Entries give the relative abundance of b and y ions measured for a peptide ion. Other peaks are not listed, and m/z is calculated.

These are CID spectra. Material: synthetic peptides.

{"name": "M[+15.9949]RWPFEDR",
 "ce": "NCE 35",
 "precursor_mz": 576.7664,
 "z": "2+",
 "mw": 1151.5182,
 "mzs": [175.119, 290.146, 663.310, 849.389, 863.387, 978.414],
 "intensities": [43, 100, 43, 43, 100, 86],
 "ann": ["y1", "y2", "y5", "y6", "b6", "b7"]}

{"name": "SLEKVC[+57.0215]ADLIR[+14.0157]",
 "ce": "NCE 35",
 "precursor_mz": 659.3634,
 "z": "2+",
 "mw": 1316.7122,
 "mzs": [189.135, 201.123, 301.187, 302.219, 330.166, 415.303, 430.737, 452.216, 458.261, 494.784, 530.330, 557.329, 559.305, 565.300, 601.367, 615.847, 717.360, 761.397, 788.397, 860.466, 903.424, 988.561, 1016.508, 1117.603, 1129.592],
 "intensities": [3, 3, 1, 4, 7, 28, 3, 1, 10, 39, 9, 38, 27, 2, 18, 6, 6, 100, 4, 79, 17, 13, 4, 7, 9],
 "ann": ["y1", "b2", "y5++", "y2", "b3", "y3", "y7++", "b8++", "b4", "y8++", "y4", "b5", "y9++", "b10++", "y5", "y10++", "b6", "y6", "b7", "y7", "b8", "y8", "b9", "y9", "b10"]}

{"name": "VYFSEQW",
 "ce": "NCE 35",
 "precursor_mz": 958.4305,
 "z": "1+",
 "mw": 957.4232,
 "mzs": [333.156, 410.207, 462.198, 497.239, 549.230, 626.282, 696.299, 754.341, 859.362],
 "intensities": [13, 5, 3, 4, 9, 22, 32, 100, 3],
 "ann": ["y2", "b3", "y3", "b4", "y4", "b5", "y5", "b6", "y6"]}